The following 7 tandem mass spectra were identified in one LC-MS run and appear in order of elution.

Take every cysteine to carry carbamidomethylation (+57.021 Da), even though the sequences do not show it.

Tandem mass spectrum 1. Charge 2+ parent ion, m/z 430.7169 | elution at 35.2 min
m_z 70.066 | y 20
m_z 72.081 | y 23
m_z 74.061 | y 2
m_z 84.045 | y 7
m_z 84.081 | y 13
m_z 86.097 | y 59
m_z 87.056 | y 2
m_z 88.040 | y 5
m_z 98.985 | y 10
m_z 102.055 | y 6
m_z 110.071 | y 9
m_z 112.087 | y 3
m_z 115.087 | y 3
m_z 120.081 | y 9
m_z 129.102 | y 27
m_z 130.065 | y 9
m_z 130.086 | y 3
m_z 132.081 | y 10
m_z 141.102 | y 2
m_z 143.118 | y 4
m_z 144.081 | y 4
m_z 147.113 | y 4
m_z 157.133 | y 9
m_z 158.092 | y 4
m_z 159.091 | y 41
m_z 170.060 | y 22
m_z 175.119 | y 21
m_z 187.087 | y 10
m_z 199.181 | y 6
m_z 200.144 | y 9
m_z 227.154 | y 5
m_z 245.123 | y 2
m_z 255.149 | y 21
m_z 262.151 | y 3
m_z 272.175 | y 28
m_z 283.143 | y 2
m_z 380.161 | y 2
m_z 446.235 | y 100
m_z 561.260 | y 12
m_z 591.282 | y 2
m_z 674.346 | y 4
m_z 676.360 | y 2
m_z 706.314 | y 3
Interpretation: WIDPSSR
Estimated confidence: 99%
Other contenders: none in contention
Theoretical neutral mass: 859.4188 Da
Fragment matches:
m_z 70.066 | y 20 | assignment P immonium
m_z 72.081 | y 23 | assignment ?
m_z 74.061 | y 2 | assignment ?
m_z 84.045 | y 7 | assignment ?
m_z 84.081 | y 13 | assignment ?
m_z 86.097 | y 59 | assignment L/I immonium
m_z 87.056 | y 2 | assignment ?
m_z 88.040 | y 5 | assignment D immonium
m_z 98.985 | y 10 | assignment ?
m_z 102.055 | y 6 | assignment ?
m_z 110.071 | y 9 | assignment ?
m_z 112.087 | y 3 | assignment R-NH3 immonium
m_z 115.087 | y 3 | assignment ?
m_z 120.081 | y 9 | assignment ?
m_z 129.102 | y 27 | assignment ?
m_z 130.065 | y 9 | assignment ?
m_z 130.086 | y 3 | assignment ?
m_z 132.081 | y 10 | assignment ?
m_z 141.102 | y 2 | assignment ?
m_z 143.118 | y 4 | assignment ?
m_z 144.081 | y 4 | assignment ?
m_z 147.113 | y 4 | assignment ?
m_z 157.133 | y 9 | assignment ?
m_z 158.092 | y 4 | assignment y1-NH3
m_z 159.091 | y 41 | assignment W immonium
m_z 170.060 | y 22 | assignment ?
m_z 175.119 | y 21 | assignment y1
m_z 187.087 | y 10 | assignment ?
m_z 199.181 | y 6 | assignment ?
m_z 200.144 | y 9 | assignment ?
m_z 227.154 | y 5 | assignment ?
m_z 245.123 | y 2 | assignment y2-NH3
m_z 255.149 | y 21 | assignment ?
m_z 262.151 | y 3 | assignment y2
m_z 272.175 | y 28 | assignment a2
m_z 283.143 | y 2 | assignment ?
m_z 380.161 | y 2 | assignment ?
m_z 446.235 | y 100 | assignment y4
m_z 561.260 | y 12 | assignment y5
m_z 591.282 | y 2 | assignment ?
m_z 674.346 | y 4 | assignment y6
m_z 676.360 | y 2 | assignment ?
m_z 706.314 | y 3 | assignment ?

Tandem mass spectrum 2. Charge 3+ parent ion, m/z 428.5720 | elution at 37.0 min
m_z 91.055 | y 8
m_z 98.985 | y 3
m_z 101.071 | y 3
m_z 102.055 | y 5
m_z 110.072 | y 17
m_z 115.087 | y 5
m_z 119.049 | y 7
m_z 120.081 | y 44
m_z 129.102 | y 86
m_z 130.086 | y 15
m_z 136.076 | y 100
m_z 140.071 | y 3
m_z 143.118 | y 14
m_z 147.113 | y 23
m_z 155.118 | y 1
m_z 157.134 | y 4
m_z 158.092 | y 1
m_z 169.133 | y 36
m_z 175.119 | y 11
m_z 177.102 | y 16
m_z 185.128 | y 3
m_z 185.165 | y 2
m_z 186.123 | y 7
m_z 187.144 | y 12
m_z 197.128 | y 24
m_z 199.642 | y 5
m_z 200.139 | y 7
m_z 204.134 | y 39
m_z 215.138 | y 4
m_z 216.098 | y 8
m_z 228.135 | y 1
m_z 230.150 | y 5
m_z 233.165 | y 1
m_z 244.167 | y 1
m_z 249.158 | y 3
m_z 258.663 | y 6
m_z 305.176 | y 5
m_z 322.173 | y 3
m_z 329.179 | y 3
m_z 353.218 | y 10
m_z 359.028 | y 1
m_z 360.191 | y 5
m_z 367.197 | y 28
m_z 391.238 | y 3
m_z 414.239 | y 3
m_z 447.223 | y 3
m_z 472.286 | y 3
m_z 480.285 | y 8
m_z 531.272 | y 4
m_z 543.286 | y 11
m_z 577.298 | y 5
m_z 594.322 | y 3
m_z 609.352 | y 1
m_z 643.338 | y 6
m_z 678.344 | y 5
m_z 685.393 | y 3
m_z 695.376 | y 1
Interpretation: TKPVYTNLYGK
Estimated confidence: 99%
Other contenders: none in contention
Theoretical neutral mass: 1282.6921 Da
Fragment matches:
m_z 91.055 | y 8 | assignment ?
m_z 98.985 | y 3 | assignment ?
m_z 101.071 | y 3 | assignment ?
m_z 102.055 | y 5 | assignment ?
m_z 110.072 | y 17 | assignment ?
m_z 115.087 | y 5 | assignment ?
m_z 119.049 | y 7 | assignment ?
m_z 120.081 | y 44 | assignment ?
m_z 129.102 | y 86 | assignment y1-H2O
m_z 130.086 | y 15 | assignment y1-NH3
m_z 136.076 | y 100 | assignment Y immonium
m_z 140.071 | y 3 | assignment ?
m_z 143.118 | y 14 | assignment ?
m_z 147.113 | y 23 | assignment y1
m_z 155.118 | y 1 | assignment ?
m_z 157.134 | y 4 | assignment ?
m_z 158.092 | y 1 | assignment ?
m_z 169.133 | y 36 | assignment ?
m_z 175.119 | y 11 | assignment ?
m_z 177.102 | y 16 | assignment ?
m_z 185.128 | y 3 | assignment ?
m_z 185.165 | y 2 | assignment ?
m_z 186.123 | y 7 | assignment y2-H2O
m_z 187.144 | y 12 | assignment ?
m_z 197.128 | y 24 | assignment ?
m_z 199.642 | y 5 | assignment ?
m_z 200.139 | y 7 | assignment ?
m_z 204.134 | y 39 | assignment y2
m_z 215.138 | y 4 | assignment ?
m_z 216.098 | y 8 | assignment ?
m_z 228.135 | y 1 | assignment ?
m_z 230.150 | y 5 | assignment b2
m_z 233.165 | y 1 | assignment ?
m_z 244.167 | y 1 | assignment ?
m_z 249.158 | y 3 | assignment ?
m_z 258.663 | y 6 | assignment ?
m_z 305.176 | y 5 | assignment ?
m_z 322.173 | y 3 | assignment ?
m_z 329.179 | y 3 | assignment int(TNL)
m_z 353.218 | y 10 | assignment ?
m_z 359.028 | y 1 | assignment ?
m_z 360.191 | y 5 | assignment int(PVY)
m_z 367.197 | y 28 | assignment y3
m_z 391.238 | y 3 | assignment ?
m_z 414.239 | y 3 | assignment ?
m_z 447.223 | y 3 | assignment ?
m_z 472.286 | y 3 | assignment ?
m_z 480.285 | y 8 | assignment y4
m_z 531.272 | y 4 | assignment ?
m_z 543.286 | y 11 | assignment ?
m_z 577.298 | y 5 | assignment y5-NH3
m_z 594.322 | y 3 | assignment y5
m_z 609.352 | y 1 | assignment ?
m_z 643.338 | y 6 | assignment ?
m_z 678.344 | y 5 | assignment y6-NH3
m_z 685.393 | y 3 | assignment ?
m_z 695.376 | y 1 | assignment y6

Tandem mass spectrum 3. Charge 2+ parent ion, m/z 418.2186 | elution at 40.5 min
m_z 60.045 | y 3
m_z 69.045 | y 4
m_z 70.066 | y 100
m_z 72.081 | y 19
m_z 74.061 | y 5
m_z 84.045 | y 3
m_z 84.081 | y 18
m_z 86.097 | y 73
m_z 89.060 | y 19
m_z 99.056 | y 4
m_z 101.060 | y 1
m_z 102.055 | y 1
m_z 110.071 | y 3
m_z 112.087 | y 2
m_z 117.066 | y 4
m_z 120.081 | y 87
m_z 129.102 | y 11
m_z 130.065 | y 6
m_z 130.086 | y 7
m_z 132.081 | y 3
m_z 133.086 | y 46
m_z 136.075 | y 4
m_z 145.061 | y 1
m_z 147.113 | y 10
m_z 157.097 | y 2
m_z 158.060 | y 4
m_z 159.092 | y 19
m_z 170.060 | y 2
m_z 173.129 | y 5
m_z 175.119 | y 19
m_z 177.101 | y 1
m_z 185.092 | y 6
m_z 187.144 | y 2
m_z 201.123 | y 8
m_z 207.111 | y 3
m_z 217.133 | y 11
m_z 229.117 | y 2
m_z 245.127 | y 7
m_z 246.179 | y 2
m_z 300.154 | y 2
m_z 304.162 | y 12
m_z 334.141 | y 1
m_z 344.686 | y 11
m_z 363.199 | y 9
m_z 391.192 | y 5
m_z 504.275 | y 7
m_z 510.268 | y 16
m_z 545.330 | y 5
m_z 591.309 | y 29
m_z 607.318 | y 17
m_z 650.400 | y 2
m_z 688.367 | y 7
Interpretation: FPSISER
Estimated confidence: 99%
Other contenders: none in contention
Theoretical neutral mass: 834.4236 Da
Fragment matches:
m_z 60.045 | y 3 | assignment S immonium
m_z 69.045 | y 4 | assignment ?
m_z 70.066 | y 100 | assignment P immonium
m_z 72.081 | y 19 | assignment ?
m_z 74.061 | y 5 | assignment ?
m_z 84.045 | y 3 | assignment E-H2O immonium
m_z 84.081 | y 18 | assignment ?
m_z 86.097 | y 73 | assignment L/I immonium
m_z 89.060 | y 19 | assignment ?
m_z 99.056 | y 4 | assignment ?
m_z 101.060 | y 1 | assignment ?
m_z 102.055 | y 1 | assignment E immonium
m_z 110.071 | y 3 | assignment ?
m_z 112.087 | y 2 | assignment R-NH3 immonium
m_z 117.066 | y 4 | assignment ?
m_z 120.081 | y 87 | assignment F immonium
m_z 129.102 | y 11 | assignment ?
m_z 130.065 | y 6 | assignment ?
m_z 130.086 | y 7 | assignment ?
m_z 132.081 | y 3 | assignment ?
m_z 133.086 | y 46 | assignment ?
m_z 136.075 | y 4 | assignment ?
m_z 145.061 | y 1 | assignment ?
m_z 147.113 | y 10 | assignment ?
m_z 157.097 | y 2 | assignment int(PS-CO)
m_z 158.060 | y 4 | assignment ?
m_z 159.092 | y 19 | assignment ?
m_z 170.060 | y 2 | assignment ?
m_z 173.129 | y 5 | assignment int(SI-CO)
m_z 175.119 | y 19 | assignment y1
m_z 177.101 | y 1 | assignment ?
m_z 185.092 | y 6 | assignment int(PS)
m_z 187.144 | y 2 | assignment ?
m_z 201.123 | y 8 | assignment int(SI)
m_z 207.111 | y 3 | assignment ?
m_z 217.133 | y 11 | assignment a2
m_z 229.117 | y 2 | assignment ?
m_z 245.127 | y 7 | assignment b2
m_z 246.179 | y 2 | assignment ?
m_z 300.154 | y 2 | assignment ?
m_z 304.162 | y 12 | assignment y2
m_z 334.141 | y 1 | assignment ?
m_z 344.686 | y 11 | assignment y6++
m_z 363.199 | y 9 | assignment ?
m_z 391.192 | y 5 | assignment y3
m_z 504.275 | y 7 | assignment y4
m_z 510.268 | y 16 | assignment ?
m_z 545.330 | y 5 | assignment ?
m_z 591.309 | y 29 | assignment y5
m_z 607.318 | y 17 | assignment ?
m_z 650.400 | y 2 | assignment ?
m_z 688.367 | y 7 | assignment y6

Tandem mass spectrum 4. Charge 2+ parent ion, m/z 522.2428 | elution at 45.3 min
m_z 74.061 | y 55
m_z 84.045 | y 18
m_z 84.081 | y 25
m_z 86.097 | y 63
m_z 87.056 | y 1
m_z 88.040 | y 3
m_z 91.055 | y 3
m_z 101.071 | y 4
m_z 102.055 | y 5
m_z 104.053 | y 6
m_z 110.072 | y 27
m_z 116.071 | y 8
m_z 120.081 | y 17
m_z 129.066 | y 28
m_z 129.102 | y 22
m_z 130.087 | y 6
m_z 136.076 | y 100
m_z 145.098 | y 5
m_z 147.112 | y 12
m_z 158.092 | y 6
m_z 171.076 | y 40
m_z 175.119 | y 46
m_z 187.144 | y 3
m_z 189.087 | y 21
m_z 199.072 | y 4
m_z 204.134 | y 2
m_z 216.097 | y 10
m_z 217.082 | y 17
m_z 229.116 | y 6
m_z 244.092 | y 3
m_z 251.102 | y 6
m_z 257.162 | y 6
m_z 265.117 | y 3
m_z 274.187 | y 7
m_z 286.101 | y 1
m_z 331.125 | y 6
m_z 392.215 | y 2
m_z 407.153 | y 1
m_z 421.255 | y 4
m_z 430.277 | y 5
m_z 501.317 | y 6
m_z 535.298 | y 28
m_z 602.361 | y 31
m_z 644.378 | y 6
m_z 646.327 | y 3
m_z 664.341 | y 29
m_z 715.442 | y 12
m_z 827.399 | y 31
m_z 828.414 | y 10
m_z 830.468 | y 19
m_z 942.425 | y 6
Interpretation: TDYENFVR
Estimated confidence: 99%
Other contenders: none in contention
Theoretical neutral mass: 1042.4720 Da
Fragment matches:
m_z 74.061 | y 55 | assignment a1
m_z 84.045 | y 18 | assignment E-H2O immonium
m_z 84.081 | y 25 | assignment ?
m_z 86.097 | y 63 | assignment ?
m_z 87.056 | y 1 | assignment N immonium
m_z 88.040 | y 3 | assignment D immonium
m_z 91.055 | y 3 | assignment ?
m_z 101.071 | y 4 | assignment ?
m_z 102.055 | y 5 | assignment E immonium
m_z 104.053 | y 6 | assignment ?
m_z 110.072 | y 27 | assignment ?
m_z 116.071 | y 8 | assignment ?
m_z 120.081 | y 17 | assignment F immonium
m_z 129.066 | y 28 | assignment ?
m_z 129.102 | y 22 | assignment ?
m_z 130.087 | y 6 | assignment ?
m_z 136.076 | y 100 | assignment Y immonium
m_z 145.098 | y 5 | assignment ?
m_z 147.112 | y 12 | assignment ?
m_z 158.092 | y 6 | assignment y1-NH3
m_z 171.076 | y 40 | assignment ?
m_z 175.119 | y 46 | assignment y1
m_z 187.144 | y 3 | assignment ?
m_z 189.087 | y 21 | assignment a2
m_z 199.072 | y 4 | assignment b2-H2O
m_z 204.134 | y 2 | assignment ?
m_z 216.097 | y 10 | assignment int(EN-CO)
m_z 217.082 | y 17 | assignment b2
m_z 229.116 | y 6 | assignment ?
m_z 244.092 | y 3 | assignment int(EN)
m_z 251.102 | y 6 | assignment ?
m_z 257.162 | y 6 | assignment y2-NH3
m_z 265.117 | y 3 | assignment ?
m_z 274.187 | y 7 | assignment y2
m_z 286.101 | y 1 | assignment ?
m_z 331.125 | y 6 | assignment ?
m_z 392.215 | y 2 | assignment ?
m_z 407.153 | y 1 | assignment int(YEN)
m_z 421.255 | y 4 | assignment y3
m_z 430.277 | y 5 | assignment ?
m_z 501.317 | y 6 | assignment ?
m_z 535.298 | y 28 | assignment y4
m_z 602.361 | y 31 | assignment ?
m_z 644.378 | y 6 | assignment ?
m_z 646.327 | y 3 | assignment y5-H2O
m_z 664.341 | y 29 | assignment y5
m_z 715.442 | y 12 | assignment ?
m_z 827.399 | y 31 | assignment y6
m_z 828.414 | y 10 | assignment ?
m_z 830.468 | y 19 | assignment ?
m_z 942.425 | y 6 | assignment y7

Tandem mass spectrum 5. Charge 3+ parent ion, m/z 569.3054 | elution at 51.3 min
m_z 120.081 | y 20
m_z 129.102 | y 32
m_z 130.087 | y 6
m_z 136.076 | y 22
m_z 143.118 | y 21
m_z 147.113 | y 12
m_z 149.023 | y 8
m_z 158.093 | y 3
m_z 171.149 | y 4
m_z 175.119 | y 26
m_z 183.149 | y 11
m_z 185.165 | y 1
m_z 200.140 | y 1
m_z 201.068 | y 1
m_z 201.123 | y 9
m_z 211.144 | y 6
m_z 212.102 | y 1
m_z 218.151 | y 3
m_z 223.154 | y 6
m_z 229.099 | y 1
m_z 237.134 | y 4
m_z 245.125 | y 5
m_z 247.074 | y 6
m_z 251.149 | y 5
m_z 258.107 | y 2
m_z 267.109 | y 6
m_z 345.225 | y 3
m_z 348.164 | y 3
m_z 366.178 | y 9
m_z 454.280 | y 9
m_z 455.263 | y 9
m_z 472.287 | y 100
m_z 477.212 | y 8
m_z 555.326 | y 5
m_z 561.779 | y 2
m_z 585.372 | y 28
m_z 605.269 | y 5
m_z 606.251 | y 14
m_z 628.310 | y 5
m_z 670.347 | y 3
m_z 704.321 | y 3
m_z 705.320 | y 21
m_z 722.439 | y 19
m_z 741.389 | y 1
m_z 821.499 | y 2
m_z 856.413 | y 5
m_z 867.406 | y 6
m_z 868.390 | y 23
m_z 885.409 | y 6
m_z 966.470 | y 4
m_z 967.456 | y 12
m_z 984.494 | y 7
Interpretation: QEVHEVYVHLPISR
Estimated confidence: 90%
Other contenders: none in contention
Theoretical neutral mass: 1704.8948 Da
Fragment matches:
m_z 120.081 | y 20 | assignment ?
m_z 129.102 | y 32 | assignment ?
m_z 130.087 | y 6 | assignment ?
m_z 136.076 | y 22 | assignment Y immonium
m_z 143.118 | y 21 | assignment ?
m_z 147.113 | y 12 | assignment ?
m_z 149.023 | y 8 | assignment ?
m_z 158.093 | y 3 | assignment y1-NH3
m_z 171.149 | y 4 | assignment ?
m_z 175.119 | y 26 | assignment y1
m_z 183.149 | y 11 | assignment int(LP-CO)
m_z 185.165 | y 1 | assignment ?
m_z 200.140 | y 1 | assignment ?
m_z 201.068 | y 1 | assignment ?
m_z 201.123 | y 9 | assignment int(IS)
m_z 211.144 | y 6 | assignment int(LP)
m_z 212.102 | y 1 | assignment ?
m_z 218.151 | y 3 | assignment ?
m_z 223.154 | y 6 | assignment int(HL-CO)
m_z 229.099 | y 1 | assignment ?
m_z 237.134 | y 4 | assignment int(VH)
m_z 245.125 | y 5 | assignment y2-NH3
m_z 247.074 | y 6 | assignment ?
m_z 251.149 | y 5 | assignment int(HL)
m_z 258.107 | y 2 | assignment b2
m_z 267.109 | y 6 | assignment int(HE)
m_z 345.225 | y 3 | assignment ?
m_z 348.164 | y 3 | assignment int(EVH-H2O)
m_z 366.178 | y 9 | assignment int(EVH)
m_z 454.280 | y 9 | assignment y4-H2O
m_z 455.263 | y 9 | assignment y4-NH3
m_z 472.287 | y 100 | assignment y4
m_z 477.212 | y 8 | assignment b4-NH3
m_z 555.326 | y 5 | assignment ?
m_z 561.779 | y 2 | assignment ?
m_z 585.372 | y 28 | assignment y5
m_z 605.269 | y 5 | assignment b5-H2O
m_z 606.251 | y 14 | assignment b5-NH3
m_z 628.310 | y 5 | assignment ?
m_z 670.347 | y 3 | assignment ?
m_z 704.321 | y 3 | assignment ?
m_z 705.320 | y 21 | assignment b6-NH3
m_z 722.439 | y 19 | assignment ?
m_z 741.389 | y 1 | assignment ?
m_z 821.499 | y 2 | assignment y7
m_z 856.413 | y 5 | assignment ?
m_z 867.406 | y 6 | assignment b7-H2O
m_z 868.390 | y 23 | assignment b7-NH3
m_z 885.409 | y 6 | assignment b7
m_z 966.470 | y 4 | assignment b8-H2O
m_z 967.456 | y 12 | assignment b8-NH3
m_z 984.494 | y 7 | assignment ?

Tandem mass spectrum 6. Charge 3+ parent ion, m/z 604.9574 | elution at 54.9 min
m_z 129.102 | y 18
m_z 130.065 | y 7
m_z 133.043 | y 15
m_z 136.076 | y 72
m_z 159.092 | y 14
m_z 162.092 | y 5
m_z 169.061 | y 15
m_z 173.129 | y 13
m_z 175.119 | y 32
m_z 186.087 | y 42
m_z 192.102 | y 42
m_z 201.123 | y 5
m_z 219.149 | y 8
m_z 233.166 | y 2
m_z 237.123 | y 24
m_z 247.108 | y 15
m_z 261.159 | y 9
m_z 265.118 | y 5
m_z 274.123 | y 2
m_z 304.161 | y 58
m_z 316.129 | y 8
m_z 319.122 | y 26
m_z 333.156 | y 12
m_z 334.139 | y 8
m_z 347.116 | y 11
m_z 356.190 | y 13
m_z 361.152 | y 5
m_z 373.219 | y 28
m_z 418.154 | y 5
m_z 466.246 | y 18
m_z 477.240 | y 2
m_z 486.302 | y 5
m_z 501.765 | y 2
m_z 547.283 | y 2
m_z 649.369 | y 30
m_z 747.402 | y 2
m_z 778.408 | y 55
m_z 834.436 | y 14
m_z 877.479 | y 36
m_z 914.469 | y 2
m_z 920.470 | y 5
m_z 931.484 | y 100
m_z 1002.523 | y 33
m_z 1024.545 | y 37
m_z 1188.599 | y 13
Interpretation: YTSLCWAPSSLKDER
Estimated confidence: 99%
Other contenders: none in contention
Theoretical neutral mass: 1811.8512 Da
Fragment matches:
m_z 129.102 | y 18 | assignment ?
m_z 130.065 | y 7 | assignment ?
m_z 133.043 | y 15 | assignment C(cam) immonium
m_z 136.076 | y 72 | assignment Y immonium
m_z 159.092 | y 14 | assignment W immonium
m_z 162.092 | y 5 | assignment ?
m_z 169.061 | y 15 | assignment ?
m_z 173.129 | y 13 | assignment int(SL-CO)
m_z 175.119 | y 32 | assignment y1
m_z 186.087 | y 42 | assignment ?
m_z 192.102 | y 42 | assignment ?
m_z 201.123 | y 5 | assignment int(SL)
m_z 219.149 | y 8 | assignment ?
m_z 233.166 | y 2 | assignment ?
m_z 237.123 | y 24 | assignment a2
m_z 247.108 | y 15 | assignment b2-H2O
m_z 261.159 | y 9 | assignment ?
m_z 265.118 | y 5 | assignment b2
m_z 274.123 | y 2 | assignment int(LC)
m_z 304.161 | y 58 | assignment y2
m_z 316.129 | y 8 | assignment ?
m_z 319.122 | y 26 | assignment int(CW-CO)
m_z 333.156 | y 12 | assignment ?
m_z 334.139 | y 8 | assignment b3-H2O
m_z 347.116 | y 11 | assignment int(CW)
m_z 356.190 | y 13 | assignment ?
m_z 361.152 | y 5 | assignment int(SLC)
m_z 373.219 | y 28 | assignment ?
m_z 418.154 | y 5 | assignment int(CWA)
m_z 466.246 | y 18 | assignment y8++
m_z 477.240 | y 2 | assignment ?
m_z 486.302 | y 5 | assignment ?
m_z 501.765 | y 2 | assignment y9++
m_z 547.283 | y 2 | assignment y4
m_z 649.369 | y 30 | assignment ?
m_z 747.402 | y 2 | assignment y6
m_z 778.408 | y 55 | assignment ?
m_z 834.436 | y 14 | assignment y7
m_z 877.479 | y 36 | assignment ?
m_z 914.469 | y 2 | assignment ?
m_z 920.470 | y 5 | assignment ?
m_z 931.484 | y 100 | assignment y8
m_z 1002.523 | y 33 | assignment y9
m_z 1024.545 | y 37 | assignment ?
m_z 1188.599 | y 13 | assignment y10

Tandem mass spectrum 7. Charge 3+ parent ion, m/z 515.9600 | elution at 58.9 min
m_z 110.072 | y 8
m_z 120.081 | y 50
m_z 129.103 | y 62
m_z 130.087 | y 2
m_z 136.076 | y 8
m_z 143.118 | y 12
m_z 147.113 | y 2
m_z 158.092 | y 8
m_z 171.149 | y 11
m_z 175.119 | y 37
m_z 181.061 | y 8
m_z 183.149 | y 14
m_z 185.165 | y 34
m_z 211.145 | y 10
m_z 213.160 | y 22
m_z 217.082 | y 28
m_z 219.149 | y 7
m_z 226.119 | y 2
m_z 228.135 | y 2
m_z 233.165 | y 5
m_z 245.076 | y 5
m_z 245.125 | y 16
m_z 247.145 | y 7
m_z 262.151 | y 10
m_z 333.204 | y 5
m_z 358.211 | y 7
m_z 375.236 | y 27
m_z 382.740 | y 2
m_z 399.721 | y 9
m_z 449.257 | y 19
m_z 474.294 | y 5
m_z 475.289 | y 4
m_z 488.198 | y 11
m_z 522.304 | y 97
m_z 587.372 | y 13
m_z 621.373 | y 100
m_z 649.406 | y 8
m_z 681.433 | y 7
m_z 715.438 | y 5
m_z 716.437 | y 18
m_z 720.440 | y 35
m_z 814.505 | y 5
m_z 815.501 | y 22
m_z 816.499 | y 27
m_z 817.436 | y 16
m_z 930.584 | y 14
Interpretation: DEKDKPLVVFLSR
Estimated confidence: 99%
Other contenders: none in contention
Theoretical neutral mass: 1544.8562 Da
Fragment matches:
m_z 110.072 | y 8 | assignment ?
m_z 120.081 | y 50 | assignment F immonium
m_z 129.103 | y 62 | assignment ?
m_z 130.087 | y 2 | assignment ?
m_z 136.076 | y 8 | assignment ?
m_z 143.118 | y 12 | assignment ?
m_z 147.113 | y 2 | assignment ?
m_z 158.092 | y 8 | assignment y1-NH3
m_z 171.149 | y 11 | assignment ?
m_z 175.119 | y 37 | assignment y1
m_z 181.061 | y 8 | assignment ?
m_z 183.149 | y 14 | assignment int(PL-CO)
m_z 185.165 | y 34 | assignment int(LV-CO)
m_z 211.145 | y 10 | assignment int(PL)
m_z 213.160 | y 22 | assignment int(LV)
m_z 217.082 | y 28 | assignment a2
m_z 219.149 | y 7 | assignment int(VF-CO)
m_z 226.119 | y 2 | assignment ?
m_z 228.135 | y 2 | assignment ?
m_z 233.165 | y 5 | assignment ?
m_z 245.076 | y 5 | assignment b2
m_z 245.125 | y 16 | assignment y2-NH3
m_z 247.145 | y 7 | assignment int(VF)
m_z 262.151 | y 10 | assignment y2
m_z 333.204 | y 5 | assignment ?
m_z 358.211 | y 7 | assignment y3-NH3
m_z 375.236 | y 27 | assignment y3
m_z 382.740 | y 2 | assignment ?
m_z 399.721 | y 9 | assignment ?
m_z 449.257 | y 19 | assignment ?
m_z 474.294 | y 5 | assignment ?
m_z 475.289 | y 4 | assignment ?
m_z 488.198 | y 11 | assignment b4
m_z 522.304 | y 97 | assignment y4
m_z 587.372 | y 13 | assignment ?
m_z 621.373 | y 100 | assignment y5
m_z 649.406 | y 8 | assignment ?
m_z 681.433 | y 7 | assignment ?
m_z 715.438 | y 5 | assignment ?
m_z 716.437 | y 18 | assignment ?
m_z 720.440 | y 35 | assignment y6
m_z 814.505 | y 5 | assignment ?
m_z 815.501 | y 22 | assignment ?
m_z 816.499 | y 27 | assignment y7-NH3
m_z 817.436 | y 16 | assignment ?
m_z 930.584 | y 14 | assignment y8

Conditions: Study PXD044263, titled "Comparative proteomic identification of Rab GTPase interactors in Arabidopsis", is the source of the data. Sample from Arabidopsis thaliana. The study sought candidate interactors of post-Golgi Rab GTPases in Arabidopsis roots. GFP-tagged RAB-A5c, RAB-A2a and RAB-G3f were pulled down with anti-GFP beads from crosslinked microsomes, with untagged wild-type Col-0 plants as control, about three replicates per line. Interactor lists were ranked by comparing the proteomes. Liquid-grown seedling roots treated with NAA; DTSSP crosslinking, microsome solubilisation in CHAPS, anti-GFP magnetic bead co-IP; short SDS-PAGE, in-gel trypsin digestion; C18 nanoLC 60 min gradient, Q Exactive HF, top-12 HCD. Conditions of this sample: strain: Col-0; material: roots; treatment: naphthyl acetic acid; dose: 5 µM; time: 3 days after treatment (17 days growth); medium: 0.3x Murashige and Skoog, 1% sucrose, liquid; extract: anti-GFP co-immunoprecipitation of crosslinked microsomes. Digested with trypsin.